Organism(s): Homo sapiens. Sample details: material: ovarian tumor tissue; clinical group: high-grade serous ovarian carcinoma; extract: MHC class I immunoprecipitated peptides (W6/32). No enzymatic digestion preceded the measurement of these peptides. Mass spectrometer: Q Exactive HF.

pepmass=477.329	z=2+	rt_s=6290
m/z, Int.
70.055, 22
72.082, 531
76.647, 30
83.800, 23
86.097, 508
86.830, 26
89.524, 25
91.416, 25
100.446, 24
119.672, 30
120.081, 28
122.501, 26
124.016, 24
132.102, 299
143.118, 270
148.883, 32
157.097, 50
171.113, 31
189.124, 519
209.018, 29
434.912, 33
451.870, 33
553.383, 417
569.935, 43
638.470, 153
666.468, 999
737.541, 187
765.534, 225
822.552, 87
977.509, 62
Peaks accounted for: y1 +L at 132.102, y2 +G at 189.124, b5 at 553.383, b6 +L at 666.468, b7 +V at 765.534, b8 +G at 822.552, y2-H2O at 171.113, a6 at 638.470, a7 at 737.541, internal VG at 157.097, immonium V at 72.082, immonium L/I at 86.097
Proposed sequence: VRALILVGL (prob. 0.80); alternatively none of these (prob. 0.20)